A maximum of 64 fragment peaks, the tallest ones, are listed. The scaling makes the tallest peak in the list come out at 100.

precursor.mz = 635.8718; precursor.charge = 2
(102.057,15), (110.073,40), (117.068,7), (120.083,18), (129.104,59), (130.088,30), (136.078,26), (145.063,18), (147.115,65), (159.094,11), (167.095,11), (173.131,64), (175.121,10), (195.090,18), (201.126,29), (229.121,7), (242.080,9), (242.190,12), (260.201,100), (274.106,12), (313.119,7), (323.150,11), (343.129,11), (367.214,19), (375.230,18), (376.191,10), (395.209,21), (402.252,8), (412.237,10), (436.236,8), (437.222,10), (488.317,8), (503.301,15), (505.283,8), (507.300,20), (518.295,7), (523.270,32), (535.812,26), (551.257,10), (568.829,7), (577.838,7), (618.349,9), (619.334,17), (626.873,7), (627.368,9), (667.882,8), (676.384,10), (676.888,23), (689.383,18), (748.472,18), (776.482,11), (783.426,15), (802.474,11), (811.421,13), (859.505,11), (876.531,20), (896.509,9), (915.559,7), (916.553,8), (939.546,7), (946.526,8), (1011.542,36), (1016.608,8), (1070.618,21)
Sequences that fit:
1) SLGHQIFLDLK [99%]
Molecular formula: C59H95N15O16
Mass error: +16.5 ppm
Measured neutral mass: 1269.729 Da
Fragment ions: 110.073 immonium H, 120.083 immonium F, 129.104 y1-H2O, 130.088 y1-NH3, 147.115 y1, 167.095 internal-GH-CO, 173.131 a2, 195.090 internal-GH, 201.126 b2, 229.121 internal-LD, 242.190 y2-H2O, 260.201 y2, 323.150 internal-GHQ, 367.214 a4, 375.230 y3, 376.191 internal-FLD, 395.209 b4, 436.236 internal-LGHQ, 488.317 y4, 507.300 y8++, 523.270 b5, 535.812 y9++, 618.349 b6-H2O, 619.334 b6-NH3, 748.472 y6, 783.426 b7, 859.505 y7-NH3, 876.531 y7, 896.509 b8, 1011.542 b9, 1070.618 y9

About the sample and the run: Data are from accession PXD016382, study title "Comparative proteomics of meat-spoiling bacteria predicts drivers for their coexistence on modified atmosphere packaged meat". The sample: material: bacterial cells; medium: meat simulation medium; time: exponential growth phase. Proteins were subjected to digestion with trypsin. Instrument and fragmentation method: Q Exactive HF-X, HCD.